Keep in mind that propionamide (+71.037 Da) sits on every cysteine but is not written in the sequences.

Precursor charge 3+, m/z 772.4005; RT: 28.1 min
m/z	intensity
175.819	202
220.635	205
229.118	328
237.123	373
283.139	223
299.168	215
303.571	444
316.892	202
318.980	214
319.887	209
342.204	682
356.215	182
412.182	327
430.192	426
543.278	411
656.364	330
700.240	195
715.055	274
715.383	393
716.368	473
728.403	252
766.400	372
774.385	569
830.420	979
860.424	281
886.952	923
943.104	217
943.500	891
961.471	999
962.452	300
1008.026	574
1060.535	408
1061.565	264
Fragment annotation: {"y6": 716.368, "y8": 860.424, "y9": 961.471, "y10": 1060.535, "y15^2+": 830.420, "y16^2+": 886.952, "y17^2+": 943.500, "y18^2+": 1008.026, "y19^3+": 715.055, "b4": 430.192, "b5": 543.278, "b6": 656.364, "b3-H2O": 283.139, "b4-H2O": 412.182, "prec-H2O^3+": 766.400, "int ID": 229.118, "int LID": 342.204, "y19^3+ isotope": 715.383}
Suggested sequence: GDKELLIDNEKVTSGHTTTTR
Posterior probability: 90%
Modifications: none
Chemical formula: C96H163N29O37
Calculated monoisotopic mass: 2314.1765 Da
Error: +1.4 ppm
Matched intensity: 70%
Bonds covered: 9 of 20

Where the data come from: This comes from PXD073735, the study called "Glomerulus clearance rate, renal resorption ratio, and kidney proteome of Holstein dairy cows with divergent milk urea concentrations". The sample originates from Bos taurus. Sample conditions: strain: German Holstein; material: kidney cortex and medulla; medium: total mixed ration, 15% crude protein. Digestion: trypsin. MS/MS acquired on Q Exactive HF.